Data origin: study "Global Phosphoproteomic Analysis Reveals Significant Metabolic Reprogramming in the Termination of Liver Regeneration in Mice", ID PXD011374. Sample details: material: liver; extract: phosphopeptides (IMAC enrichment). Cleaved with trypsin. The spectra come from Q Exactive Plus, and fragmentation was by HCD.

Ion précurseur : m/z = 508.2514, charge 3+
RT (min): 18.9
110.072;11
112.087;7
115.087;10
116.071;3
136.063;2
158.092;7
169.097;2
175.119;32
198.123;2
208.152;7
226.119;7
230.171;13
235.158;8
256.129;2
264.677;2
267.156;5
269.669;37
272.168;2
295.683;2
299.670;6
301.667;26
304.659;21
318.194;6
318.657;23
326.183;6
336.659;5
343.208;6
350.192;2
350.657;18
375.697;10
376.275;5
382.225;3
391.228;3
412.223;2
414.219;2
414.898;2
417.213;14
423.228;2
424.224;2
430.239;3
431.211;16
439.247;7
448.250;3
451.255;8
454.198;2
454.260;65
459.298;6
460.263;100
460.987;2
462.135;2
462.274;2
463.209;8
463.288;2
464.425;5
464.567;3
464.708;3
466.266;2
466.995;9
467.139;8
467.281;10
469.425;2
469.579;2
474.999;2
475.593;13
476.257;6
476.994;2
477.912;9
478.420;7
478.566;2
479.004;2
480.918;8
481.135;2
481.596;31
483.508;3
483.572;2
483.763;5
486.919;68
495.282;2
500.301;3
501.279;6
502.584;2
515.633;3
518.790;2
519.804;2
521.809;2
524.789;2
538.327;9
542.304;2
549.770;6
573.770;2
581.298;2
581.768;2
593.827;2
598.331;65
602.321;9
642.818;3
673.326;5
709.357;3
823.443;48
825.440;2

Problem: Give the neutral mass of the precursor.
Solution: 1521.732 Da = 3 × (m/z − 1.00728).

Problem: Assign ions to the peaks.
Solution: 175.119 [y1 +R], 343.208 [y3 +PA], 430.239 [y4 +S], 501.279 [y5 +A], 598.331 [y6 +P], 299.670 [y6++], 823.443 [y8 +PQ], 412.223 [y8++], 573.770 [y10++ +RS(+79.97)], 267.156 [b2++ +(+229.16)-M(+15.99)R], 350.657 [b3++ +S(+79.97)], 463.209 [b5++ +PQ], 158.092 [y1-NH3], 326.183 [y3-NH3], 581.298 [y6-NH3], 709.357 [y7-NH3], 524.789 [y10-H3PO4++], 602.321 [b3-H3PO4], 301.667 [b3-H3PO4++], 350.192 [b4-H3PO4++], 414.219 [b5-H3PO4++], 581.768 [b8-H2O++], 475.593 [parent-H3PO4+++], 486.919 [parent-CH4SO+++], 256.129 [internal PAS], 112.087 [R-NH3 immonium], 230.171 [intact tag]

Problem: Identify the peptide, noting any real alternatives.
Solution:
1. (+229.16)-M(+15.99)RS(+79.97)PQPASPAR, confident

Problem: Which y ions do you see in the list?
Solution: y1, y3, y4, y5, y6, y8 and y10.